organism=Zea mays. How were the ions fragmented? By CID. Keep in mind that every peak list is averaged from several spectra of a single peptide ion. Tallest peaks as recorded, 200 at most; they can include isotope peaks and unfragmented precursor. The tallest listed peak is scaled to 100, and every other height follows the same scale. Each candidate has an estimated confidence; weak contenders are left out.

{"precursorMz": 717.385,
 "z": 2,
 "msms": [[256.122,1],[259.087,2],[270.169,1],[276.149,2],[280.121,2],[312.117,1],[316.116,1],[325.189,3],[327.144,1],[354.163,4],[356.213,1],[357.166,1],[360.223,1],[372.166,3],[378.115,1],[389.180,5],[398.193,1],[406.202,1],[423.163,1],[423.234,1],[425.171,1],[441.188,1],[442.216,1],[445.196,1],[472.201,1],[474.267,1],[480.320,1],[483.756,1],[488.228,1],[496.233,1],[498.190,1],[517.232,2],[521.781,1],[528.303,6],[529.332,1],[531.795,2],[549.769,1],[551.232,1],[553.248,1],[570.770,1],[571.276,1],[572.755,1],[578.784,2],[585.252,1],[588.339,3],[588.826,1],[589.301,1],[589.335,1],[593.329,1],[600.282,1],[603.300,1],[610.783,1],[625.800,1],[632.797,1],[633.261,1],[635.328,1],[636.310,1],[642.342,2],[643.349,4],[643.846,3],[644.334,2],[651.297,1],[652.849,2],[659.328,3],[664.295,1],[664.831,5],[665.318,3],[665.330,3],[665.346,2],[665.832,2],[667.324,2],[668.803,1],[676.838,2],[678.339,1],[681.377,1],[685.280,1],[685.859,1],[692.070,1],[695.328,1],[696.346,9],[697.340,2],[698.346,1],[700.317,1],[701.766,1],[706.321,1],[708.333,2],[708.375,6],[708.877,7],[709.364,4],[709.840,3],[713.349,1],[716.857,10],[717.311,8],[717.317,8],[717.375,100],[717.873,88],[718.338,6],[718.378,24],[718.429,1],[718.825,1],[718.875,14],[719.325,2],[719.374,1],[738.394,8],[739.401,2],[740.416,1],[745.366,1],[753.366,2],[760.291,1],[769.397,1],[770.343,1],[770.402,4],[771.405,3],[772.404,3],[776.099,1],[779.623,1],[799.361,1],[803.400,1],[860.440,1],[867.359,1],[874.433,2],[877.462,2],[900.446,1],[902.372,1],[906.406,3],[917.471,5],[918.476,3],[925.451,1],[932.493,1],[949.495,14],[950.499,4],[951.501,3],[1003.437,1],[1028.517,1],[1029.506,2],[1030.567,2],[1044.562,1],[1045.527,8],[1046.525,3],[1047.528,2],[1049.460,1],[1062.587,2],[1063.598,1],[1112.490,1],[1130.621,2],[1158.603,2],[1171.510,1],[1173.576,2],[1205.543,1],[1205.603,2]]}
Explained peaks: 259.09 is b2, 276.15 is y2, 354.16 is b3-H2O, 356.21 is ELL internal, 372.17 is b3, 480.32 is LLPR internal, 531.80 is y9²⁺, 571.28 is b10-NH3²⁺, 588.34 is y10²⁺, 635.33 is b11-H2O²⁺, 644.33 is b11²⁺, 652.85 is y11²⁺, 678.34 is y6-H2O, 696.35 is y6, 697.34 is y6 isotope, 698.35 is y6 2nd isotope, 708.38 is parent-H2O²⁺, 708.88 is parent-NH3²⁺, 717.38 is parent²⁺, 717.87 is parent²⁺ isotope, 718.38 is parent²⁺ 2nd isotope, 718.88 is parent²⁺ 3rd isotope, 738.39 is b6, 739.40 is b6 isotope, 740.42 is b6 2nd isotope, 932.49 is b8, 949.50 is y8, 950.50 is y8 isotope, 951.50 is y8 2nd isotope, 1044.56 is y9-H2O, 1045.53 is y9-NH3, 1046.53 is y9-NH3 isotope, 1047.53 is y9-NH3 2nd isotope, 1062.59 is y9, 1063.60 is y9 isotope, 1158.60 is b10
Likeliest peptide: EELLPRPPPEEK
Conf.: 99%
Calculated monoisotopic mass: 1432.7562 Da | Share of listed intensity explained: 61% | Bonds covered: 8 of 11 | Order taken from the database: P5-R6, P9-E10